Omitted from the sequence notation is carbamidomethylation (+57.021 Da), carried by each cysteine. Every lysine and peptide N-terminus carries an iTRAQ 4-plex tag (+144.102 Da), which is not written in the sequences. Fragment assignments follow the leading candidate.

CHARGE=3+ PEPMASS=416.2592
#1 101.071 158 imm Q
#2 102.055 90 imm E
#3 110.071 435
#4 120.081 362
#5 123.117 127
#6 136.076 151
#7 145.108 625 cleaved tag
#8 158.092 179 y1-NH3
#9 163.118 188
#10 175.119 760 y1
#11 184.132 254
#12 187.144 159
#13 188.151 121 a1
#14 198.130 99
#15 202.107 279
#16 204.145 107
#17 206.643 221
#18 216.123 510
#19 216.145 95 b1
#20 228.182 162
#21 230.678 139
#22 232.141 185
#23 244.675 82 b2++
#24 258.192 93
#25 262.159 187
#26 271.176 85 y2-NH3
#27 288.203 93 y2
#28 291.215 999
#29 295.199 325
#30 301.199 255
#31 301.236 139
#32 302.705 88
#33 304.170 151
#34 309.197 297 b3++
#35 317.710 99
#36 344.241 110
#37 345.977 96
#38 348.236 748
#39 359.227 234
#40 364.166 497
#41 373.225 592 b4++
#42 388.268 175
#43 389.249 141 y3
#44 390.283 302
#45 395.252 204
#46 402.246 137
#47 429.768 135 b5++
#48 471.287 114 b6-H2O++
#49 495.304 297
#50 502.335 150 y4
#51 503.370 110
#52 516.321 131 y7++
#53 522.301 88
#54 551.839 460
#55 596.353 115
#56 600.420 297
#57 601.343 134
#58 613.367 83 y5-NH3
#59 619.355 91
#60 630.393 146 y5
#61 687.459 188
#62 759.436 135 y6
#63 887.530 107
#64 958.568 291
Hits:
- AKEQLTIR [0.90]
PTMs: only the fixed ones
Theoretical neutral mass: 1245.7649 Da
Precursor error: -7.3 ppm
Bond coverage: 7 of 7
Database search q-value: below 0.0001
Measured neutral mass: 1245.756 Da
Order taken from the database: none

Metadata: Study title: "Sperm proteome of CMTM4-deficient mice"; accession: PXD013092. Material from Mus musculus was analysed. Experimental condition: material: sperm; itraq mix: Cmtm4 knockout and wild type. The protein sample was treated with trypsin for digestion. The instrument used was Q Exactive.